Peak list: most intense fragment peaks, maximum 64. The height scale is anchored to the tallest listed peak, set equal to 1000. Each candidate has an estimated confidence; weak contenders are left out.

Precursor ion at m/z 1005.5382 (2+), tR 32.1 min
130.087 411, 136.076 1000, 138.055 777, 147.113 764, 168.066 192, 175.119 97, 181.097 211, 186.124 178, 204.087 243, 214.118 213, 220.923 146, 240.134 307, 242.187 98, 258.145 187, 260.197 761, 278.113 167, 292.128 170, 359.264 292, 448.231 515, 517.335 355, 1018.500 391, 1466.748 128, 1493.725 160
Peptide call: YQRPTKEDVYNVGTVLK (very likely)
Mods: none | Formula: C90H144N24O28 | Calculated mass: 2009.0582 Da | Precursor mass error: +1.8 ppm | Matched intensity: 77% | Bonds covered: 7 of 16 | Protein: Complement component 4 binding protein alpha (C4BPA, A0A3Q2HVB6) | Location: 433-449 | Measured neutral mass: 2009.062 Da
Assigned peaks:
130.087 411 <y1-NH3>, 136.076 1000 <immonium Y>, 138.055 777 <?>, 147.113 764 <y1>, 168.066 192 <?>, 175.119 97 <?>, 181.097 211 <?>, 186.124 178 <int. NV-CO>, 204.087 243 <?>, 214.118 213 <int. NV>, 220.923 146 <?>, 240.134 307 <int. KE-H2O>, 242.187 98 <y2-H2O>, 258.145 187 <int. KE>, 260.197 761 <y2>, 278.113 167 <int. YN>, 292.128 170 <b2>, 359.264 292 <y3>, 448.231 515 <b3>, 517.335 355 <y5>, 1018.500 391 <b8>, 1466.748 128 <?>, 1493.725 160 <b12>

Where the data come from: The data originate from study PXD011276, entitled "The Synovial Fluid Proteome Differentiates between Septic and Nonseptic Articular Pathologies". Organism of origin: Equus caballus. Experimental condition: material: synovial fluid; health: osteochondrosis; extract: ProteoMiner low-abundance protein enrichment, on-bead tryptic digest. Proteolysis: trypsin. These spectra were measured on Q Exactive.